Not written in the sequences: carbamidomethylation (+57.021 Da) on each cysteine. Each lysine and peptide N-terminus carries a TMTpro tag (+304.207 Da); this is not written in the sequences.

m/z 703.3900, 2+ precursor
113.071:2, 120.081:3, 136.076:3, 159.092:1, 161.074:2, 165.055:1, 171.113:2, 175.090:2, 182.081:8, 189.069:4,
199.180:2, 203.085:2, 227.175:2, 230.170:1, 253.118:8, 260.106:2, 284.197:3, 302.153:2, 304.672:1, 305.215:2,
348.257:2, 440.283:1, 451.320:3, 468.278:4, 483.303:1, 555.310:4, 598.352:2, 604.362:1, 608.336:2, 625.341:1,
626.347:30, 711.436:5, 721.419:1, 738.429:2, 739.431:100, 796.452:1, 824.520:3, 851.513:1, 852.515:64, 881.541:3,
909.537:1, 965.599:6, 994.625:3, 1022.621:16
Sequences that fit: {"YSALILGMAY": "firm"}
Modifications: only the fixed ones | Monoisotopic mass: 1404.7648 Da | Species: Rattus norvegicus | Specificity: one end was not made by the enzyme | Stretches of unproven order: none
Annotation:
136.076: Imm-Y
161.074: int GM-CO
171.113: int LG
175.090: int MA-CO
182.081: y_1
189.069: int GM
199.180: int LI-CO
203.085: int MA
227.175: int LI
253.118: y_2
260.106: int GMA
284.197: int ILG
302.153: int LGM
305.215: intact tag
440.283: a_1
468.278: b_1
555.310: b_2
598.352: a_3
608.336: b_3-H2O
626.347: b_3
711.436: a_4
721.419: b_4-H2O
739.431: b_4
824.520: a_5
852.515: b_5
965.599: b_6
994.625: a_7
1022.621: b_7

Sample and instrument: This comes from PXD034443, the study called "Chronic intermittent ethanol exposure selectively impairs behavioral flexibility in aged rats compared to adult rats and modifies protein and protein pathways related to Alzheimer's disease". Sample species: Rattus norvegicus. Recorded for this sample: material: hippocampus; time: aged (70 weeks old at start); tmt mix: ethanol gavage and water gavage rats; fraction: 18. Protease: trypsin. MS used: Q Exactive HF.